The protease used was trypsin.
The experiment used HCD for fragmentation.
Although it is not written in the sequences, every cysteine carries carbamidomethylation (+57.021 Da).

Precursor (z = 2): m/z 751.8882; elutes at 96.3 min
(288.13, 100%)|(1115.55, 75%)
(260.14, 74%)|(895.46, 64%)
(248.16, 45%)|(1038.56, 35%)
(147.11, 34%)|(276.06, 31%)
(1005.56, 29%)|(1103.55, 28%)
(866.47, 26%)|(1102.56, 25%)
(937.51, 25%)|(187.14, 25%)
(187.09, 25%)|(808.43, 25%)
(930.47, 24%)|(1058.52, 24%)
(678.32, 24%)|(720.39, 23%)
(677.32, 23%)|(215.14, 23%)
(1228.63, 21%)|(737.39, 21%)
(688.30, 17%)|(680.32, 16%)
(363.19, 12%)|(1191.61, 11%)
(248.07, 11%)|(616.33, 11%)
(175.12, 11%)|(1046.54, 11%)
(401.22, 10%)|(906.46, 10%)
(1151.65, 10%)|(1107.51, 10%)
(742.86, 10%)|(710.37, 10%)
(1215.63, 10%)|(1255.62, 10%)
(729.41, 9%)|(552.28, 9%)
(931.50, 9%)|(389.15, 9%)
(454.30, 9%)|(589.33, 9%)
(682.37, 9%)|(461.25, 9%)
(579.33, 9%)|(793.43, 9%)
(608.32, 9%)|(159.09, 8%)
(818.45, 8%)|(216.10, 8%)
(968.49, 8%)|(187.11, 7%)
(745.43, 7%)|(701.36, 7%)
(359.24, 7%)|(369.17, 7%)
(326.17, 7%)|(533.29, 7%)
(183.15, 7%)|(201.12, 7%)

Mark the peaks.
{"y1": 147.11, "y2": 248.16, "y3": 363.19, "y5": 533.29, "y6": 680.32, "y7": 793.43, "y8": 930.47, "y10": 1102.56, "y11": 1215.63, "y11++": 608.32, "y12++": 701.36, "b2": 288.13, "b3": 401.22, "b6": 710.37, "b11": 1255.62, "y6-CH4SO": 616.33, "y7-CH4SO": 729.41, "y8-CH4SO": 866.47, "y9-CH4SO": 937.51, "y10-CH4SO": 1038.56, "y11-CH4SO": 1151.65, "b11-CH4SO": 1191.61, "a2": 260.14, "a6": 682.37, "imm. W": 159.09}

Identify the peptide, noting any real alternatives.
TWLTAHIM[Oxidation]GIDTK
Assignment confidence: almost certain, 99%

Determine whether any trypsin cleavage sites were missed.
No site was missed.